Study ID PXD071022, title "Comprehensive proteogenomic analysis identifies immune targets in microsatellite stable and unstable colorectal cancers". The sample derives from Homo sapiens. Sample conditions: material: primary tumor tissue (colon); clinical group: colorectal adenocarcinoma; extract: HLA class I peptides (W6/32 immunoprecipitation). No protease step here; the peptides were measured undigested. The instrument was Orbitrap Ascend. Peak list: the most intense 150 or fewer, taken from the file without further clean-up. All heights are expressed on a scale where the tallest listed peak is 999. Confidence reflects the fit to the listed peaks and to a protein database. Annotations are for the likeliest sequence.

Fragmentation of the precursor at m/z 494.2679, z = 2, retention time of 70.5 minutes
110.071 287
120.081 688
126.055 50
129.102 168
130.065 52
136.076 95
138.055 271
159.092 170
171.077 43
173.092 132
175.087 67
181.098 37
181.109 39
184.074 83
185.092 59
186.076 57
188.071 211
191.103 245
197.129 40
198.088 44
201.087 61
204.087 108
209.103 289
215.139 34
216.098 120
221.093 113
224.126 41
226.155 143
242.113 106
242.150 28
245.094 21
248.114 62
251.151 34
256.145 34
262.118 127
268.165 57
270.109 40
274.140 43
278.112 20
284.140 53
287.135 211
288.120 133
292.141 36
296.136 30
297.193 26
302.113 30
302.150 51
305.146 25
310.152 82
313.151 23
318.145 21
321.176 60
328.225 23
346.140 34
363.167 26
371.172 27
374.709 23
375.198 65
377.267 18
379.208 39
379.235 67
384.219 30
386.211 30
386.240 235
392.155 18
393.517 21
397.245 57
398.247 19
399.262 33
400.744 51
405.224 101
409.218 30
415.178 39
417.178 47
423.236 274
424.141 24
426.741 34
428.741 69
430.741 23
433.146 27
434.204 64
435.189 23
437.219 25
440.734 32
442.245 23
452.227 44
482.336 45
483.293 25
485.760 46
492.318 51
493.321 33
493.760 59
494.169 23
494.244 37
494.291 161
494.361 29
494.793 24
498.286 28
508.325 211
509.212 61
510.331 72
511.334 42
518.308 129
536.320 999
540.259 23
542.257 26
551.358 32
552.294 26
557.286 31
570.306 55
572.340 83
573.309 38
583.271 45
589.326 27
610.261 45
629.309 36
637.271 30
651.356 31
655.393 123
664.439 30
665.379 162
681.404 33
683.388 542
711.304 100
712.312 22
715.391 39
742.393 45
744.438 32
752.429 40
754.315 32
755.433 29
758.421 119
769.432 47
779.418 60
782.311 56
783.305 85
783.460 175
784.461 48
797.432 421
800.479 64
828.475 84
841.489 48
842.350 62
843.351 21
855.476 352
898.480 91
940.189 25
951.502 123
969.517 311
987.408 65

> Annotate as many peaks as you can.
191.103 y2 +TA | 305.146 y3 +N | 209.103 b2 +HA | 310.152 b3 +T | 423.236 b4 +L | 536.320 b5 +L | 683.388 b6 +F | 797.432 b7 +N | 898.480 b8 +T | 173.092 y2-H2O | 287.135 y3-H2O | 288.120 y3-NH3 | 434.204 y4-H2O | 435.189 y4-NH3 | 292.141 b3-H2O | 405.224 b4-H2O | 518.308 b5-H2O | 665.379 b6-H2O | 440.734 b8-H2O²⁺ | 181.109 a2 | 508.325 a5 | 655.393 a6 | 769.432 a7 | 197.129 TL-H2O internal | 198.088 NT-H2O internal | 215.139 TL internal | 216.098 NT internal | 262.118 FN internal | 328.225 TLL internal | 363.167 FNT internal | 399.262 ATLL internal | 110.071 imm H | 120.081 imm F

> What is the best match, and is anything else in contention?
HATLLFNTA
Chance of being right: 0.99

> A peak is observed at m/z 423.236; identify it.
Assignment for m/z 423.236: b4, i.e. the first 4 residues (HATL), charge 1+.

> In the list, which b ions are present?
b2, b3, b4, b5, b6, b7 and b8.

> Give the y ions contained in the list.
y2 and y3.

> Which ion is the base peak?
The annotation at m/z 536.320 is b5, which stands for the first 5 residues (HATLL), charge 1+.